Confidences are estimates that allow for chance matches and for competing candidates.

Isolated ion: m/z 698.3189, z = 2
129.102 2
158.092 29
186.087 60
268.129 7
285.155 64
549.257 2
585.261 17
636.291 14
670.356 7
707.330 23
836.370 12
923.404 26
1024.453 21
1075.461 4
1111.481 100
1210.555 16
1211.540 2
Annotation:
  549.257 y5
  636.291 y6
  707.330 y7
  836.370 y8
  923.404 y9
  1024.453 y10
  1111.481 y11
  1210.555 y12
  186.087 b2
  285.155 b3
  268.129 b3-NH3
  158.092 a2
Call: NAVSTSEASSEASR, probability 99%
Mass error: -2.9 ppm; Matched intensity: 92%; Bonds covered: 8 of 13; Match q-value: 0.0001; From protein: Methyl-accepting chemotaxis transducer (PP_0317, Q88R17); Organism: Pseudomonas putida; Order not shown by the fragments: N1-A2, S10-R14

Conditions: This one is from Pseudomonas putida KT2440. Proteins were cut into peptides with trypsin. Spectra from LTQ Orbitrap XL.